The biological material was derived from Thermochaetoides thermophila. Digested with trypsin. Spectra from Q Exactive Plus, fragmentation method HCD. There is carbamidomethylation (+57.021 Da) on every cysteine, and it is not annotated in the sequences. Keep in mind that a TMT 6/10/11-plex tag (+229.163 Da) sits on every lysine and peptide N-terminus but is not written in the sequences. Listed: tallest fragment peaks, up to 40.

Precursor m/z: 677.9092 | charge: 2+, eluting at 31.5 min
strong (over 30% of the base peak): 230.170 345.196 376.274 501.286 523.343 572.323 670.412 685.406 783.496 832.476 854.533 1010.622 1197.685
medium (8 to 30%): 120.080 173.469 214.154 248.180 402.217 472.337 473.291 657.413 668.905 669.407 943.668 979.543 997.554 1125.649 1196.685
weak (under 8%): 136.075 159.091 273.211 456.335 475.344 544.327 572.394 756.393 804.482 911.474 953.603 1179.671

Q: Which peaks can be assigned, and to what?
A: imm F at 120.080, tag ion at 230.170, b(1) at 345.196, y(1) at 376.274, b(2) at 402.217, a(3) at 473.291, b(3) at 501.286, y(2) at 523.343, a(4) at 544.327, b(4) at 572.323, a(5) at 657.413, precursor-H2O 2+ at 668.905, precursor-H2O 2+ 13C at 669.407, y(3) at 670.412, b(5) at 685.406, y(4) at 783.496, a(6) at 804.482, b(6) at 832.476, y(5) at 854.533, y(6) at 953.603, b(7) at 979.543, y(7) at 1010.622

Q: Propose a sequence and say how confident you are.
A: DGVALFFK
How sure: high
Other possibilities: none

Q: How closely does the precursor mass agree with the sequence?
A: The calculated m/z is 677.9104, so the error is -1.7 ppm.

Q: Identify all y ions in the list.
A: y1, y2, y3, y4, y5, y6 and y7.

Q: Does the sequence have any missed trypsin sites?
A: No.

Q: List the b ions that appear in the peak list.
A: b1, b2, b3, b4, b5, b6 and b7.